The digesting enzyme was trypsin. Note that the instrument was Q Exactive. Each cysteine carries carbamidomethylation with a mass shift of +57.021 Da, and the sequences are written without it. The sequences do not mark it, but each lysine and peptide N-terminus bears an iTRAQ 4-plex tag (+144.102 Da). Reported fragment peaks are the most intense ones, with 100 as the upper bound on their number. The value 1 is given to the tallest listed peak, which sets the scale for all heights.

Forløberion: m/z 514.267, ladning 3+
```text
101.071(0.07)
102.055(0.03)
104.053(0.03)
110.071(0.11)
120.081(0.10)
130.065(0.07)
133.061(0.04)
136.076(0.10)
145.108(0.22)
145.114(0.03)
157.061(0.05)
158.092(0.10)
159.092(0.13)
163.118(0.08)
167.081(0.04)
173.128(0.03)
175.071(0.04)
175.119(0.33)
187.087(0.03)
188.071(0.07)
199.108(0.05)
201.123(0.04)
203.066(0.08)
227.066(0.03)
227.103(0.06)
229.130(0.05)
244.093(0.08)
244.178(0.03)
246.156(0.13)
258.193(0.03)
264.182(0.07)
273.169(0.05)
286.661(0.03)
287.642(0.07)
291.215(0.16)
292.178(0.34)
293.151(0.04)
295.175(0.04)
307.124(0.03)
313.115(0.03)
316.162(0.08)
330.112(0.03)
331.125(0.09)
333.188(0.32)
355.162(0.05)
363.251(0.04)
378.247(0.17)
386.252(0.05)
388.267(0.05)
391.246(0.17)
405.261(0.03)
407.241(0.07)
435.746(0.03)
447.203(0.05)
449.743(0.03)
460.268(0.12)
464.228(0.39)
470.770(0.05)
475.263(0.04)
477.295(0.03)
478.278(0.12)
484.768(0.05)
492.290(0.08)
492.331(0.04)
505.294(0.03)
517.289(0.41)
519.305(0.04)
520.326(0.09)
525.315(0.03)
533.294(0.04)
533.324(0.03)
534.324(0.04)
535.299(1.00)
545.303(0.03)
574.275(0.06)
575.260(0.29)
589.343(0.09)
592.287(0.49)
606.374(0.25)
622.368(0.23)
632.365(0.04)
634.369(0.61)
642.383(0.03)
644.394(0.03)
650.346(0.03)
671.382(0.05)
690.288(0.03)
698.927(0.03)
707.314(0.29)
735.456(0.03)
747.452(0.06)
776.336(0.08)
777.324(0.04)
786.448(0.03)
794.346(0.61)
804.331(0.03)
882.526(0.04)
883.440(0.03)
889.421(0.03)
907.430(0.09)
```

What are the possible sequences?
1. FVSGVLSDQMSAR, probability 99%

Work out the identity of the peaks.
175.12: y1 | 246.16: y2 | 333.19: y3 | 464.23: y4 | 592.29: y5 | 707.31: y6 | 794.35: y7 | 907.43: y8 | 292.18: b1 | 391.25: b2 | 478.28: b3 | 535.30: b4 | 634.37: b5 | 747.45: b6 | 158.09: y1-NH3 | 229.13: y2-NH3 | 316.16: y3-NH3 | 447.20: y4-NH3 | 574.28: y5-H2O | 575.26: y5-NH3 | 287.64: y5-H2O++ | 690.29: y6-NH3 | 776.34: y7-H2O | 777.32: y7-NH3 | 889.42: y8-H2O | 460.27: b3-H2O | 517.29: b4-H2O | 264.18: a1 | 363.25: a2 | 606.37: a5 | 173.13: int LS-CO | 175.07: int SD-CO | 201.12: int LS | 203.07: int SD | 244.09: int DQ | 313.12: int SDQ-H2O | 331.13: int SDQ | 101.07: Q immonium | 104.05: M immonium | 120.08: F immonium | 145.11: tag ion

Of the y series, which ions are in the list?
y1, y2, y3, y4, y5, y6, y7 and y8.

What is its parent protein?
Solute carrier family 37 (glucose-6-phosphate transporter), member 4 (Slc37a4, A0A1L1SUI3), residues 65 to 77.